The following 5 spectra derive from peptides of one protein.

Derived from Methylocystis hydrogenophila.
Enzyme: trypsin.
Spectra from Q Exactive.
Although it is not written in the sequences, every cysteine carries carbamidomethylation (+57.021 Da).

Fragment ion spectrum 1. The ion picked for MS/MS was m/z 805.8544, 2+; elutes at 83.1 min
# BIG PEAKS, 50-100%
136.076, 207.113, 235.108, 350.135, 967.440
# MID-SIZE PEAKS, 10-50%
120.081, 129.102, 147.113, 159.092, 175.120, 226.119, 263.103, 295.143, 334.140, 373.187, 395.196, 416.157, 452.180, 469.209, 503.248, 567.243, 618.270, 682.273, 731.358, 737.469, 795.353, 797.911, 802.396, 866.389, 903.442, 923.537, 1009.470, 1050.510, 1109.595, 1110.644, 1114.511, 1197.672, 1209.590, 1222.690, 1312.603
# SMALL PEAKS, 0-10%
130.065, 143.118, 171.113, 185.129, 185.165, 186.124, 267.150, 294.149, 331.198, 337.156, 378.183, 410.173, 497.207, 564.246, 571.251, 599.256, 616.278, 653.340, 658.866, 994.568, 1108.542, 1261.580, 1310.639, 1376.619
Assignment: YADFFTAIDGDTM[Oxidation]K
Reliability: almost certain, 99%
Lower-ranked matches: none in contention
Fragment annotation:
120.081  imm. F
129.102  y1-H2O+
136.076  imm. Y
147.113  y1+
185.129  AI internal
207.113  a2+
235.108  b2+
263.103  DF internal
267.150  FF-CO internal
294.149  y2+
295.143  FF internal
331.198  y3-CH4SO+
334.140  ADF internal
350.135  b3+
395.196  y3+
410.173  DFF internal
469.209  a4+
497.207  b4+
503.248  y5-CH4SO+
567.243  y5+
618.270  y6-CH4SO+
682.273  y6+
731.358  y7-CH4SO+
795.353  y7+
802.396  y8-CH4SO+
866.389  y8+
903.442  y9-CH4SO+
967.440  y9+
1050.510  y10-CH4SO+
1114.511  y10+
1261.580  y11+
1312.603  y12-CH4SO+
1376.619  y12+

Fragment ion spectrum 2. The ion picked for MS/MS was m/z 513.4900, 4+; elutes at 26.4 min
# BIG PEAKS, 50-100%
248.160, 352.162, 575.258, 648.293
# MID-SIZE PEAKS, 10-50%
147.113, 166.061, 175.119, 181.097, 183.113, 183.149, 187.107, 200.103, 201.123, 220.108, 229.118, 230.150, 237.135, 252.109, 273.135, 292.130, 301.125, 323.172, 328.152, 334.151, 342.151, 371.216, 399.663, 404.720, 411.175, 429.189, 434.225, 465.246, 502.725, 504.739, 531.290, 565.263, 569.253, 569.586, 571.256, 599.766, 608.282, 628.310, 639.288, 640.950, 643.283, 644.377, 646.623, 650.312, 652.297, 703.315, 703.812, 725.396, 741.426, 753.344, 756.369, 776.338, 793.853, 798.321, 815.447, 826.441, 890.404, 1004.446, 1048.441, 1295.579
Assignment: LDVHYQPGHNHTSMGETK
Reliability: almost certain, 99%
Lower-ranked matches: none in contention
Fragment annotation:
147.113  y1+
201.123  a2+
229.118  b2+
230.150  y2-H2O+
237.135  VH internal
248.160  y2+
252.109  HN internal
292.130  YQ internal
352.162  DVH internal
429.189  HYQ internal
434.225  y4+
465.246  b4+
502.725  y9++
565.263  y5+
571.256  y10++
575.258  y15+++
599.766  y11++
608.282  y16+++
628.310  b5+
639.288  y12-H2O++
646.623  y17+++
648.293  y12++
652.297  y6+
703.315  y13-H2O++
703.812  y13-NH3++
753.344  y7+
756.369  b6+
793.853  y14++
890.404  y8+
1004.446  y9+
1295.579  y12+

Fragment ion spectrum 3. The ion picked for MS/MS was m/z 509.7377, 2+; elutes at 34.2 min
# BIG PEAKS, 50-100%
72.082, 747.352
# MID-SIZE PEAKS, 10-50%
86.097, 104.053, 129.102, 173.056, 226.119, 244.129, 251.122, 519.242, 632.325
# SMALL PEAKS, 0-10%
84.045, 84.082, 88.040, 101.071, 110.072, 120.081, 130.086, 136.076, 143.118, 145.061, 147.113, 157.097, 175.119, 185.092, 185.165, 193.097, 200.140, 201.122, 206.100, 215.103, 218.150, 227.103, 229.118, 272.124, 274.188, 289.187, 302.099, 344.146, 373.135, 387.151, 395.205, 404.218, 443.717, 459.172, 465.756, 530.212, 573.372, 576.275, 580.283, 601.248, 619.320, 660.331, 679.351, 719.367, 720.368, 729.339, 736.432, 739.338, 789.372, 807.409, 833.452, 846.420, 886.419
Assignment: DGVDLDDAAK
Reliability: almost certain, 99%
Lower-ranked matches: none in contention
Fragment annotation:
72.082  imm. V
84.082  imm. K-NH3
86.097  imm. L/I
88.040  a1+
129.102  y1-H2O+
130.086  y1-NH3+
145.061  a2+
147.113  y1+
157.097  GV internal
173.056  b2+
200.140  y2-H2O+
201.122  y2-NH3+
215.103  VD internal
218.150  y2+
229.118  DL internal
244.129  a3+
251.122  y5-H2O++
272.124  b3+
289.187  y3+
302.099  DDA internal
344.146  DLD internal
373.135  DDAA internal
387.151  b4+
404.218  y4+
459.172  DLDD internal
519.242  y5+
632.325  y6+
729.339  y7-H2O+
747.352  y7+
846.420  y8+
886.419  y9-NH3+

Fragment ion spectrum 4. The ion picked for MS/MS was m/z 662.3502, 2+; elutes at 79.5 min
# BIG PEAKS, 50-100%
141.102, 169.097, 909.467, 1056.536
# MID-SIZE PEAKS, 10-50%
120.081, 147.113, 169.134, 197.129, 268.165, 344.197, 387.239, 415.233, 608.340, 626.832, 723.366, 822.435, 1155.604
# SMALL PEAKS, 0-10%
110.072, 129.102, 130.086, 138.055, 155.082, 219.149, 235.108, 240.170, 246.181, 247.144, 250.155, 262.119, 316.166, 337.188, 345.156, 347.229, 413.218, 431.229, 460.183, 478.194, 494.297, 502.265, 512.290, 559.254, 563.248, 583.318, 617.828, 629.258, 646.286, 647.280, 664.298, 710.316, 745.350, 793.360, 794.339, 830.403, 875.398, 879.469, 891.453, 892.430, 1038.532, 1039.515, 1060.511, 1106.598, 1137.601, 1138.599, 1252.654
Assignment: APVFSVDNFTVK
Reliability: almost certain, 99%
Lower-ranked matches: none in contention
Fragment annotation:
120.081  imm. F
129.102  y1-H2O+
130.086  y1-NH3+
141.102  a2+
147.113  y1+
169.097  b2+
169.134  PV-CO internal
197.129  PV internal
219.149  VF-CO internal
235.108  FS internal
240.170  a3+
246.181  y2+
247.144  VF internal
250.155  b3-H2O+
262.119  NF internal
268.165  b3+
344.197  PVF internal
347.229  y3+
387.239  a4+
415.233  b4+
431.229  PVFS internal
478.194  DNFT internal
494.297  y4+
502.265  b5+
583.318  b6-H2O+
608.340  y5+
617.828  y11-H2O++
626.832  y11++
723.366  y6+
822.435  y7+
830.403  b8+
891.453  y8-H2O+
909.467  y8+
1038.532  y9-H2O+
1039.515  y9-NH3+
1056.536  y9+
1060.511  b10-H2O+
1137.601  y10-H2O+
1138.599  y10-H2O+ iso1
1155.604  y10+
1252.654  y11+

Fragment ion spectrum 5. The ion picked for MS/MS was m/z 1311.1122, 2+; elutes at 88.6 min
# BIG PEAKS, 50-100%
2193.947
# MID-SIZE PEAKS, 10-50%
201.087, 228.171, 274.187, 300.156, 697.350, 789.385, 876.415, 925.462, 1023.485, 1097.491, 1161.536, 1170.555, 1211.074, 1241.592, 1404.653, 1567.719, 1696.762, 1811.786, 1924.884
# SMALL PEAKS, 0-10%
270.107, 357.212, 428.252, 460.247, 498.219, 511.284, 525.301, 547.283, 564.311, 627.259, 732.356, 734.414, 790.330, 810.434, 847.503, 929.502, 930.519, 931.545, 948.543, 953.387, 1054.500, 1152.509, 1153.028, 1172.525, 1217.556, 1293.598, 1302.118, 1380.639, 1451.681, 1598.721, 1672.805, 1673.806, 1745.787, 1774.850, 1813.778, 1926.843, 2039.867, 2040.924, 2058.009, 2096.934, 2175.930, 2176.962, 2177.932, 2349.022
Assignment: AEVKPGDLDEYYAFFSGGQSGEVR
Reliability: almost certain, 99%
Lower-ranked matches: none in contention
Fragment annotation:
201.087  b2+
228.171  VK internal
270.107  PGD internal
274.187  y2+
300.156  b3+
357.212  EVK internal
428.252  b4+
460.247  y4+
498.219  PGDLD internal
525.301  b5+
547.283  y5+
564.311  b6-H2O+
627.259  PGDLDE internal
697.350  b7+
732.356  y7+
789.385  y8+
810.434  b8+
876.415  y9+
925.462  b9+
1023.485  y10+
1054.500  b10+
1097.491  y20++
1153.028  y21-NH3++
1161.536  y21++
1170.555  y11+
1211.074  y22++
1217.556  b11+
1241.592  y12+
1302.118  p-H2O++
1380.639  b12+
1404.653  y13+
1451.681  b13+
1567.719  y14+
1598.721  b14+
1696.762  y15+
1745.787  b15+
1811.786  y16+
1924.884  y17+
2096.934  y19+
2176.962  y20-NH3+

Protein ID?
Nitrous-oxide reductase (nosZ, A0A9W6GZE9, Methylocystis echinoides).

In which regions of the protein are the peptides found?
AEVKPGDLDEYYAFFSGGQSGEVR (56-79), YADFFTAIDGDTMK (226-239), LDVHYQPGHNHTSMGETK (429-446), DGVDLDDAAK (531-540), APVFSVDNFTVK (556-567).

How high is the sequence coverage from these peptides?
Of the 642 residues in the protein, the peptides cover 78, or 12%.